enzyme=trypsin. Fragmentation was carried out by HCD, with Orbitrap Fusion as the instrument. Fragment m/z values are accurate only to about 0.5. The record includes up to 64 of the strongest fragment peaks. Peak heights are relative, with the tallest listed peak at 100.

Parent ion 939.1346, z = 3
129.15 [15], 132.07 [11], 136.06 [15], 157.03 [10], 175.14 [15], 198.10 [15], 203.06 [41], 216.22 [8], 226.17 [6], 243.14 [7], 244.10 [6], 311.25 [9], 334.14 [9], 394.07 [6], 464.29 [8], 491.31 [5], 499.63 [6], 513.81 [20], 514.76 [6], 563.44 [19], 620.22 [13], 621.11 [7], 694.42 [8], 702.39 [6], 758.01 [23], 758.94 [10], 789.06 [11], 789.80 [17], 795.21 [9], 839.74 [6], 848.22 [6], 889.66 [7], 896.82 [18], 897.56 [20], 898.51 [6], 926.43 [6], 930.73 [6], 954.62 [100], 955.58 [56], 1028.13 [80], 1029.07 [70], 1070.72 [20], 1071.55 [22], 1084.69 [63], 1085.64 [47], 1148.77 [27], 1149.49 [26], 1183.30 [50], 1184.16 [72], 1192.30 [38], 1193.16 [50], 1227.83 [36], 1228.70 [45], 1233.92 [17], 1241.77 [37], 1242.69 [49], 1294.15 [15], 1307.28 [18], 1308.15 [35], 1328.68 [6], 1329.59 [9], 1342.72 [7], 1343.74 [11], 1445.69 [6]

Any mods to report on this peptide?
No, there is none to report.

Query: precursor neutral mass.
Neutral mass = 3 × (m/z − 1.00728) = 2814.382 Da.

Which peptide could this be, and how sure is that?
RRDVSQQGVVNFQYDDFIQSVMAI
ID confidence: 99%

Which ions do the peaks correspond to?
m/z 954.62: b16++
m/z 1028.13: b17++
m/z 1084.69: b18++
m/z 1183.30: b20-H2O++
m/z 203.06: y2
m/z 1192.30: b20++
m/z 1241.77: b21++
m/z 1148.77: b19++
m/z 758.01: b13++
m/z 513.81: b9++
m/z 563.44: b10++
m/z 896.82: b15++
m/z 1307.28: b22++
m/z 129.15: a1
m/z 136.06: Imm-Y
m/z 620.22: b11++
m/z 132.07: y1
m/z 157.03: b2++
m/z 334.14: y3
m/z 795.21: b20+++
m/z 464.29: b8++
m/z 1342.72: b23++
m/z 839.74: b14++